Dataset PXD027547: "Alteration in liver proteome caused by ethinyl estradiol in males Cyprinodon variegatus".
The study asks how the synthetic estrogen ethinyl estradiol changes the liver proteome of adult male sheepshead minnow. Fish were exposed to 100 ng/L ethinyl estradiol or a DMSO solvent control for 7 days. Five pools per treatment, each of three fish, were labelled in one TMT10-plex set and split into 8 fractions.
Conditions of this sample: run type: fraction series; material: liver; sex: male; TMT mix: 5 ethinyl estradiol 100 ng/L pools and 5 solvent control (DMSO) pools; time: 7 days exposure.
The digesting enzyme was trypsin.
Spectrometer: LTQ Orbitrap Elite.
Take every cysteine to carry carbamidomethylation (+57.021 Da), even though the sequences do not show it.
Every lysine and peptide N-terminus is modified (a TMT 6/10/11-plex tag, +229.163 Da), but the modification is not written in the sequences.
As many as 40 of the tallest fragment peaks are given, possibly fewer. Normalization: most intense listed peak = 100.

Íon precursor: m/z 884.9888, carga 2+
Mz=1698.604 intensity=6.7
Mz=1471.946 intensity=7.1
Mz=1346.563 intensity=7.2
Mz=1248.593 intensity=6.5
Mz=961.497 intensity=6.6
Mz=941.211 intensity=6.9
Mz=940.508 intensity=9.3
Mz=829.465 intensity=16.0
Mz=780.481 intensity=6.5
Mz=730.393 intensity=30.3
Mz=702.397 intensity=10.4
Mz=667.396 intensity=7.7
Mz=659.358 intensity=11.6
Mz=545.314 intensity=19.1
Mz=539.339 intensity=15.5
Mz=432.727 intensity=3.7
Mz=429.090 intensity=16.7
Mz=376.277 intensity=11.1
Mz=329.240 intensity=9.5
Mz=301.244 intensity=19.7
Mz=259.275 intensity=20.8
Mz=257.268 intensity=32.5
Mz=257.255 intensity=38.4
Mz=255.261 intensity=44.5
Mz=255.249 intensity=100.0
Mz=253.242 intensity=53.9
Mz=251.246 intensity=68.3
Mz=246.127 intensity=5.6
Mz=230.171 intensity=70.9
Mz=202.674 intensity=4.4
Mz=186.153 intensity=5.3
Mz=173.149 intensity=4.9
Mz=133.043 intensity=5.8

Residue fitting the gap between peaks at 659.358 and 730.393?
Gap 71.035: alanine (A), residue mass 71.037.

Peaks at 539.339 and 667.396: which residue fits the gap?
Between the peaks lies a gap of 128.057, matching glutamine (Q), for which the residue mass is 128.059.

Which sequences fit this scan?
VTDNAVCLQYK
Probability correct: 0.99

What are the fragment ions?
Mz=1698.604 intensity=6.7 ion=unknown
Mz=1471.946 intensity=7.1 ion=unknown
Mz=1346.563 intensity=7.2 ion=unknown
Mz=1248.593 intensity=6.5 ion=unknown
Mz=961.497 intensity=6.6 ion=unknown
Mz=941.211 intensity=6.9 ion=unknown
Mz=940.508 intensity=9.3 ion=y5
Mz=829.465 intensity=16.0 ion=b6
Mz=780.481 intensity=6.5 ion=y4
Mz=730.393 intensity=30.3 ion=b5
Mz=702.397 intensity=10.4 ion=a5
Mz=667.396 intensity=7.7 ion=y3
Mz=659.358 intensity=11.6 ion=b4
Mz=545.314 intensity=19.1 ion=b3
Mz=539.339 intensity=15.5 ion=y2
Mz=432.727 intensity=3.7 ion=unknown
Mz=429.090 intensity=16.7 ion=unknown
Mz=376.277 intensity=11.1 ion=y1
Mz=329.240 intensity=9.5 ion=b1
Mz=301.244 intensity=19.7 ion=a1
Mz=259.275 intensity=20.8 ion=unknown
Mz=257.268 intensity=32.5 ion=unknown
Mz=257.255 intensity=38.4 ion=unknown
Mz=255.261 intensity=44.5 ion=unknown
Mz=255.249 intensity=100.0 ion=unknown
Mz=253.242 intensity=53.9 ion=unknown
Mz=251.246 intensity=68.3 ion=unknown
Mz=246.127 intensity=5.6 ion=unknown
Mz=230.171 intensity=70.9 ion=whole tag
Mz=202.674 intensity=4.4 ion=unknown
Mz=186.153 intensity=5.3 ion=unknown
Mz=173.149 intensity=4.9 ion=unknown
Mz=133.043 intensity=5.8 ion=imm. C(cam)

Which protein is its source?
Signal recognition particle 9 kDa protein (A0A3Q2DKC9), residues 42 to 52.